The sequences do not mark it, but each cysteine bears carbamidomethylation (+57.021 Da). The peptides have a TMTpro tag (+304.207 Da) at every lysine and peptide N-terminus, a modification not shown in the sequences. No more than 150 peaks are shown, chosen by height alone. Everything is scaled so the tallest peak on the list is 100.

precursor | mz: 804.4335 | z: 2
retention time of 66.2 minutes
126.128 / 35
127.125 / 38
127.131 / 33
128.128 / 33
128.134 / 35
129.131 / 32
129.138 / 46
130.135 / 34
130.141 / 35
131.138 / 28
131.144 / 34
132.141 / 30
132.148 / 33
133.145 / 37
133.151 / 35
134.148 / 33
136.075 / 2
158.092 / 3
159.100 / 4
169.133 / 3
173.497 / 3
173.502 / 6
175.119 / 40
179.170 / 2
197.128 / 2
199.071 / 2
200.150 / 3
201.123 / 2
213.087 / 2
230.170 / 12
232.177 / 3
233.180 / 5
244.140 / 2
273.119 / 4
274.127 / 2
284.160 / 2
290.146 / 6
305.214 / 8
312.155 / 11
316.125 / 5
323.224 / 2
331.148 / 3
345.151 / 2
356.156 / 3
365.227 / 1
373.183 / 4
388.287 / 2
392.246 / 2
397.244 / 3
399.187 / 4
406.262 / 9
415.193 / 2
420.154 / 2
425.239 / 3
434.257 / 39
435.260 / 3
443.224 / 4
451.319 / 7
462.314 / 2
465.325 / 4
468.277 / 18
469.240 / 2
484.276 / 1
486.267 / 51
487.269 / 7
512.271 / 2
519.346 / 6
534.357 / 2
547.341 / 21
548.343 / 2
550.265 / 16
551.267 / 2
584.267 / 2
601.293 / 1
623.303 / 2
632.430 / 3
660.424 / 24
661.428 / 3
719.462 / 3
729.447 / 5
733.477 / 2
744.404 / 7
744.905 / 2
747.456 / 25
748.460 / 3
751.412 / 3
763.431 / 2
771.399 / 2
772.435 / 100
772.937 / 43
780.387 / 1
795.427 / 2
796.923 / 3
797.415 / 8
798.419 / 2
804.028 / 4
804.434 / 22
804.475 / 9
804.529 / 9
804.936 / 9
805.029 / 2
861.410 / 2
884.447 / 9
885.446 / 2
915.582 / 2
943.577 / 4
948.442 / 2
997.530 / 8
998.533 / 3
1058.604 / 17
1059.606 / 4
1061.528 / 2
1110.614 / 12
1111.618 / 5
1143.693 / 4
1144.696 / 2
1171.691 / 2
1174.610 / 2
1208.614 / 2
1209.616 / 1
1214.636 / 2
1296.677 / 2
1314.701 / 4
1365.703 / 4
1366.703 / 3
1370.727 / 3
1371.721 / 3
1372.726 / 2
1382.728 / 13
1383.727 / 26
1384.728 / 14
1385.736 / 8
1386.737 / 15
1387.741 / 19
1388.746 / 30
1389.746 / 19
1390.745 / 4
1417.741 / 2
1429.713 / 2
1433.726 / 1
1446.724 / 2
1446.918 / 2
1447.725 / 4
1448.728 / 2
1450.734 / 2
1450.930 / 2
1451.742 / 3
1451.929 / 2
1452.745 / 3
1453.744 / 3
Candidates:
- EILSPVDIM(ox)DR: 0.99
Error: -2.3 ppm | Order taken from the database: P5-V6
Assignments:
| m/z | ion |
|---|---|
| 175.119 | y1 |
| 290.146 | y2 |
| 550.265 | y4 |
| 861.410 | y7 |
| 948.442 | y8 |
| 1061.528 | y9 |
| 1174.610 | y10 |
| 434.257 | b1 |
| 547.341 | b2 |
| 660.424 | b3 |
| 747.456 | b4 |
| 943.577 | b6 |
| 1058.604 | b7 |
| 1171.691 | b8 |
| 158.092 | y1-NH3 |
| 273.119 | y2-NH3 |
| 373.183 | y3-CH4SO |
| 420.154 | y3-NH3 |
| 486.267 | y4-CH4SO |
| 601.293 | y5-CH4SO |
| 797.415 | y7-CH4SO |
| 884.447 | y8-CH4SO |
| 997.530 | y9-CH4SO |
| 1110.614 | y10-CH4SO |
| 729.447 | b4-H2O |
| 406.262 | a1 |
| 519.346 | a2 |
| 632.430 | a3 |
| 719.462 | a4 |
| 915.582 | a6 |
| 1143.693 | a8 |
| 772.435 | parent-CH4SO^2+ |
| 795.427 | parent-H2O^2+ |
| 804.434 | parent^2+ |
| 284.160 | internal SPV |
| 312.155 | internal PVD |
| 397.244 | internal LSPV |
| 399.187 | internal SPVD |
| 425.239 | internal PVDI |
| 305.214 | whole tag |
| 126.128 | tag reporter |
| 127.125 | tag reporter |
| 127.131 | tag reporter |
| 128.128 | tag reporter |
| 128.134 | tag reporter |
| 129.131 | tag reporter |
| 129.138 | tag reporter |
| 130.135 | tag reporter |
| 130.141 | tag reporter |
| 131.138 | tag reporter |
| 131.144 | tag reporter |
| 132.141 | tag reporter |
| 132.148 | tag reporter |
| 133.145 | tag reporter |
| 133.151 | tag reporter |
| 134.148 | tag reporter |
| 435.260 | b1 iso1 |
| 487.269 | y4-CH4SO iso1 |
| 548.343 | b2 iso1 |
| 551.267 | y4 iso1 |
| 661.428 | b3 iso1 |
| 748.460 | b4 iso1 |
| 772.937 | parent-CH4SO^2+ iso1 |
| 798.419 | y7-CH4SO iso1 |
| 804.936 | parent^2+ iso1 |
| 885.446 | y8-CH4SO iso1 |
| 998.533 | y9-CH4SO iso1 |
| 1059.606 | b7 iso1 |
| 1111.618 | y10-CH4SO iso1 |
| 1144.696 | a8 iso1 |

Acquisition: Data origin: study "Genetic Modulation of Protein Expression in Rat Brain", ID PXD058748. Sample species: Rattus norvegicus. The sample: material: whole brain. The proteins underwent trypsin digestion. Run on Orbitrap Fusion, fragmented with HCD.